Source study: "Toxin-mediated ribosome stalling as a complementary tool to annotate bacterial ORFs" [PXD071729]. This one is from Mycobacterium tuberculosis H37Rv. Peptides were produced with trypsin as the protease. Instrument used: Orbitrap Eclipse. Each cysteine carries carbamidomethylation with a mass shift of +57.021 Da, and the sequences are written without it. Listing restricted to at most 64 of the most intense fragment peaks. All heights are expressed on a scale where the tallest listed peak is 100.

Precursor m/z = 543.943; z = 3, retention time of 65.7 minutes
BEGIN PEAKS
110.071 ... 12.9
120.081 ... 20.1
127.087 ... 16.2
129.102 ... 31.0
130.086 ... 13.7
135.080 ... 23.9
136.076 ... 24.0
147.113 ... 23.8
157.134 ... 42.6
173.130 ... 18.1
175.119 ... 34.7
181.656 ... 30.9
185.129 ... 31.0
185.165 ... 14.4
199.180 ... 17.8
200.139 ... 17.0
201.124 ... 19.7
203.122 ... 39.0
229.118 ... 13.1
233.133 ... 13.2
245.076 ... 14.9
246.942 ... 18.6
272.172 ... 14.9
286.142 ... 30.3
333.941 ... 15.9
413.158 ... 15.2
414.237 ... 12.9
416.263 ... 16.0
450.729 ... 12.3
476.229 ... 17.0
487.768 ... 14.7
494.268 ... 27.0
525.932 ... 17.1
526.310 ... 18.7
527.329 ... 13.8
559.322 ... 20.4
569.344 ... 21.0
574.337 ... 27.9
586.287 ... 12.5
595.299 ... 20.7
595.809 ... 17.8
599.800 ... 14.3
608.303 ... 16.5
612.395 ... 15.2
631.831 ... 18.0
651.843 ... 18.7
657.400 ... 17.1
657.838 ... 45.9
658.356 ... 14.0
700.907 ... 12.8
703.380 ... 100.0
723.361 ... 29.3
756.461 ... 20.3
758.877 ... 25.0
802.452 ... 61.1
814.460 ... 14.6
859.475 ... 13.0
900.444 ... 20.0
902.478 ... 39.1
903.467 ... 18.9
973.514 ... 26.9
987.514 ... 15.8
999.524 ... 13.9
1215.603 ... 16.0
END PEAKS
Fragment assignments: 147.113 = y1 +K, 900.444 = y8, 450.729 = y8^2+, 999.524 = y9 +V, 1215.603 = y11 +ES, 608.303 = y11^2+, 657.838 = y12^2+ +V, 723.361 = y13^2+ +M, 758.877 = y14^2+ +A, 185.129 = b2 +LA, 129.102 = y1-H2O, 130.086 = y1-NH3, 201.124 = y2-NH3, 599.800 = y11-NH3^2+, 157.134 = a2, 110.071 = H immonium
Top candidate: LAMVESVDHVTETAK - 99%
Formula: C69H116N18O25S | Theoretical neutral mass: 1628.8080 Da | Intensity explained: 26% | Bond coverage: 7 of 14 | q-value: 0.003 | Source protein: Conserved protein (Rv3075c, I6YF40) | Residues: 110-124 | Protein's organism: Mycobacterium tuberculosis | Measured neutral mass: 1628.807 Da | Termini: one end was not made by the enzyme